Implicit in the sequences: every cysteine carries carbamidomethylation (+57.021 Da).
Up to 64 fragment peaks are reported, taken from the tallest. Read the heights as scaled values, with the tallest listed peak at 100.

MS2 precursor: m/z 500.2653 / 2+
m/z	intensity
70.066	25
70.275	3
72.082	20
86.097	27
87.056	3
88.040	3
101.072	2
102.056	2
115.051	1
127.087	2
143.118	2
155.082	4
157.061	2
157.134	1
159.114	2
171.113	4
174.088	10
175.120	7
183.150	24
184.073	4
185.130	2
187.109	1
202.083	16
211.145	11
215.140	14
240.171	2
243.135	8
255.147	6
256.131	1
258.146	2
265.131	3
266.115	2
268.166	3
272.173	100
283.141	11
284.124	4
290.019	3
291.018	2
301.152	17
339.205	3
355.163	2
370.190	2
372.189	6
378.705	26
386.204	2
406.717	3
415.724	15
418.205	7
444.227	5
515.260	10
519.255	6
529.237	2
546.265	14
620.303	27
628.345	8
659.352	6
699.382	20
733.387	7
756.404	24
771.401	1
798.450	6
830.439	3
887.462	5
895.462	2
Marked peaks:
  175.120 y1 +R
  272.173 y2 +P
  444.227 y4 +GD
  515.260 y5 +A
  628.345 y6 +L
  699.382 y7 +A
  798.450 y8 +V
  202.083 b2 +NS
  301.152 b3 +V
  372.189 b4 +A
  255.147 y2-NH3
  184.073 b2-H2O
  283.141 b3-H2O
  284.124 b3-NH3
  355.163 b4-NH3
  87.056 a1
  174.088 a2
  143.118 internal VA-CO
  157.134 internal AL-CO
  159.114 internal SV-CO
  171.113 internal VA
  185.130 internal AL
  187.109 internal SV
  258.146 internal SVA
  70.066 imm(P)
  72.082 imm(V)
  86.097 imm(L/I)
  88.040 imm(D)
Interpretation: NSVALAGDPR - 99%
Modified residues: none; Molecular formula: C41H70N14O15; Share of listed intensity explained: 57%; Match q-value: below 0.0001; Measured neutral mass: 998.516 Da; Order not fixed by the main ion series: N1-S2, G7-D8

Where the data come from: The peptides result from digestion with trypsin. Measured on Q Exactive.